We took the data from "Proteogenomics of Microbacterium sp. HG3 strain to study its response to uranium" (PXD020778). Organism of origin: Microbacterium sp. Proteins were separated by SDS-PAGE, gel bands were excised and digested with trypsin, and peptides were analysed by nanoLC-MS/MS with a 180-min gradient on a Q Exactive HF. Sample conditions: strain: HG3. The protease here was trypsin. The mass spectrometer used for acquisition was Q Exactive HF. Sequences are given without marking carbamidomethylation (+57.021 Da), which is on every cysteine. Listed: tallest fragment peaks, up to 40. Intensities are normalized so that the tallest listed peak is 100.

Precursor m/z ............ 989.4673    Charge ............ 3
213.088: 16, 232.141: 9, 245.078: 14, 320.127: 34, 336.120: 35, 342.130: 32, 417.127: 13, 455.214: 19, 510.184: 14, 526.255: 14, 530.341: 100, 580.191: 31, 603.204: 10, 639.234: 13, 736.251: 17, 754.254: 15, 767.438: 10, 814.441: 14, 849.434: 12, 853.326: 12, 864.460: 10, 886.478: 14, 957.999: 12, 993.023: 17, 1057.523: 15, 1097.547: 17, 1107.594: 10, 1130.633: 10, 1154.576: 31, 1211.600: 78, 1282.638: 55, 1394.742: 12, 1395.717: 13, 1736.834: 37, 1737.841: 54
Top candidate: SSYGDEDVEAWTPGAVGDREISDKNLR
Chance of being right: 90%
Modified residues: none; Chemical formula: C125H192N36O48; Calculated monoisotopic mass: 2965.3690 Da; Cleavages seen: 8 of 26; Neutral mass: 2965.380 Da; Residues the ladder does not order: S1-D5, A10-W11, T12-D18, R19-D23, K24-R27
Fragment annotation: y4 (530.341) | y9 (1130.633) | y16^2 (864.460) | y18^2 (993.023) | y19^2 (1057.523) | b5 (510.184) | b6 (639.234) | b7 (754.254) | b8 (853.326) | b3-H2O (320.127) | b7-H2O (736.251) | int. YGD (336.120) | int. GDED (417.127)